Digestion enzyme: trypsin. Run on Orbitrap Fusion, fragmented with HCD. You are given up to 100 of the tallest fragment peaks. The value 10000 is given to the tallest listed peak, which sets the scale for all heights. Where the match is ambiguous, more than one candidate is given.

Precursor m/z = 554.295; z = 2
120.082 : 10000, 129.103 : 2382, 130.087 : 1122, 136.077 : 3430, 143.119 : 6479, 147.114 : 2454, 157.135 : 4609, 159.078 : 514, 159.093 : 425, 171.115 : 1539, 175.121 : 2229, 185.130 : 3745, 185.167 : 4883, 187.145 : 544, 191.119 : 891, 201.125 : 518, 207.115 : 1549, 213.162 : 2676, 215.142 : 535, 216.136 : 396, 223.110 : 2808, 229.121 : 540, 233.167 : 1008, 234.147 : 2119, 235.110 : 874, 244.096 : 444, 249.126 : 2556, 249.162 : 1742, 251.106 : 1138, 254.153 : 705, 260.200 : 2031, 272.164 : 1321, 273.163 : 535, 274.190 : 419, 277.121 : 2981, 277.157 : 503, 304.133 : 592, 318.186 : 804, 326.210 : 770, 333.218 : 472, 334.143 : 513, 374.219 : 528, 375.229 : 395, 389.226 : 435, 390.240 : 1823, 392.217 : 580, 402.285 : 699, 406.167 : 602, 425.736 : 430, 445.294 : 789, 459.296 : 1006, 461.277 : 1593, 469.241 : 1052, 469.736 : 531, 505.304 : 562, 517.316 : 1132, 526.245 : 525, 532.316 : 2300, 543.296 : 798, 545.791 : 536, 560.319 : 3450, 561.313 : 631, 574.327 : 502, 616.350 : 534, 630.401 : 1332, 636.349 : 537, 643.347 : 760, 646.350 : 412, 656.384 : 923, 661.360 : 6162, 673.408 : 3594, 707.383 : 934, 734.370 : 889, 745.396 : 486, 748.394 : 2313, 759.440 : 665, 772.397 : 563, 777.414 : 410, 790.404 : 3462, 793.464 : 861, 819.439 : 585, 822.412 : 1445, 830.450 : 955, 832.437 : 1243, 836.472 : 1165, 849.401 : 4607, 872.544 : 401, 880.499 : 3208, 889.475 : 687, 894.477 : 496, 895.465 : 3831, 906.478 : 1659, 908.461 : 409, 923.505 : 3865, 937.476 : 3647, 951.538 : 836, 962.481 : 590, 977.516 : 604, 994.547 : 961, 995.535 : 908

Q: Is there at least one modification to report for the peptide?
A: No reportable modification.

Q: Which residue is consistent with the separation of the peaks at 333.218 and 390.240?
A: Observed 57.022, residue mass 57.021, matched to glycine (G).

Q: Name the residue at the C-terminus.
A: K, that is, lysine.

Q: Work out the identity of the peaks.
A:
147.114	y1 +K
234.147	y2 +S
333.218	y3 +V
390.240	y4 +G
461.277	y5 +A
532.316	y6 +A
661.360	y7 +E
790.404	y8 +E
937.476	y9 +F
469.241	y9(2+)
171.115	b2 +GI
318.186	b3 +F
129.103	y1-H2O
130.087	y1-NH3
216.136	y2-H2O
643.347	y7-H2O
772.397	y8-H2O
143.119	a2
406.167	internal FEE
120.082	imm. F

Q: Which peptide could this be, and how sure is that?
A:
1. GIFEEAAGVSK - 99%